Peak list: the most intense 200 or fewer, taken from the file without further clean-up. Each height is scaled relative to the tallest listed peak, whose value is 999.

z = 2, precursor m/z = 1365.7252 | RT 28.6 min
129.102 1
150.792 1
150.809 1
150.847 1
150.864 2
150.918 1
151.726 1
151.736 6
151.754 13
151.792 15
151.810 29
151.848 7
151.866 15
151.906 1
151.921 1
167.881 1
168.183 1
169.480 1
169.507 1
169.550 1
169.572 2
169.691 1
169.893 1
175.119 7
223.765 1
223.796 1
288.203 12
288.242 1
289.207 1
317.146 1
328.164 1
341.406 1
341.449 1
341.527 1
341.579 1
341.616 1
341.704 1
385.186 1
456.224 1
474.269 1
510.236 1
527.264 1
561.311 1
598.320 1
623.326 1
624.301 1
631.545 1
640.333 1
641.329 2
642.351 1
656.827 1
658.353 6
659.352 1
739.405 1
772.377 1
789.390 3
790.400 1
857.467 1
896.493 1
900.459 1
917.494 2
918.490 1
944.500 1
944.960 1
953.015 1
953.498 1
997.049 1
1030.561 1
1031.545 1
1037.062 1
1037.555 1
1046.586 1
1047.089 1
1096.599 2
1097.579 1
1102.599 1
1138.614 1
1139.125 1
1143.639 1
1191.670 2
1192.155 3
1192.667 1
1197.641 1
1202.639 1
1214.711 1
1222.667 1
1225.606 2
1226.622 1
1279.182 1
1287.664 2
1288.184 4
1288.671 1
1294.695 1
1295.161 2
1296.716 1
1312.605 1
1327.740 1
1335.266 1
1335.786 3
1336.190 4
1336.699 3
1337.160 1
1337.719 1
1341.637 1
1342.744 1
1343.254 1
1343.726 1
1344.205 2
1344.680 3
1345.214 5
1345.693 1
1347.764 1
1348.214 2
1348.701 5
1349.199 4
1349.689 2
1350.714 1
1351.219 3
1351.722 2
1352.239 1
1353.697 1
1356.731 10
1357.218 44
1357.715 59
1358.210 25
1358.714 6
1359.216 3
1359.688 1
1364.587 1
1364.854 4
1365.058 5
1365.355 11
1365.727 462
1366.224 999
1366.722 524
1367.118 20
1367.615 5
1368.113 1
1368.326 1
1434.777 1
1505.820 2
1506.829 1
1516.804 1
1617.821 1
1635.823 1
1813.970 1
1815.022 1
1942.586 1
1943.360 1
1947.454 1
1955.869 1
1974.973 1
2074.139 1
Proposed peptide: AAGQQAIVSNREAGYALIKMPSGEIR
ID confidence: very high, 99%
Mods: none
Elemental formula: C117H196N36O37S
Error: +2.8 ppm
Explained intensity: 90%
From protein: Large ribosomal subunit protein uL2 (rplB, B2UMT7)
Location: 157-182
Taxon: Akkermansia muciniphila
Order not fixed by the main ion series: G3-Q4, N10-R11, G23-E24
Annotated peaks:
175.12 → y1
288.20 → y2
474.27 → y4
561.31 → y5
658.35 → y6
789.39 → y7
917.49 → y8
1030.56 → y9
1143.64 → y10
1214.71 → y11
1434.78 → y13
1505.82 → y14
953.02 → y17++
1102.60 → y20++
1294.70 → y24++
328.16 → b4
456.22 → b5
527.26 → b6
640.33 → b7
739.41 → b8
1096.60 → b11
1225.61 → b12
1353.70 → b14
1813.97 → b18
1037.06 → b20++
641.33 → y6-NH3
772.38 → y7-NH3
900.46 → y8-NH3
1617.82 → y15-NH3
944.50 → y17-NH3++
1974.97 → y18-NH3
1037.56 → y19-NH3++
510.24 → b6-NH3
623.33 → b7-NH3
1197.64 → a12
1356.73 → precursor-H2O++
1357.22 → precursor-NH3++
1365.73 → precursor++
385.19 → int AGQQ
289.21 → y2 isotope
659.35 → y6 isotope
790.40 → y7 isotope
918.49 → y8 isotope
1357.72 → precursor-NH3++ isotope
1358.21 → precursor-NH3++ 2nd isotope
1358.71 → precursor-NH3++ 3rd isotope
1366.22 → precursor++ isotope
1366.72 → precursor++ 2nd isotope
1506.83 → y14 isotope

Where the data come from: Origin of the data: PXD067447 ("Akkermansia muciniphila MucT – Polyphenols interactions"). Organism: Akkermansia muciniphila ATCC BAA-835. Experimental condition: strain: MucT (ATCC BAA-835); material: cells; medium: basal medium; treatment: vehicle control; time: 12 h. Proteins were digested with trypsin. Instrument: Orbitrap Exploris 480, HCD.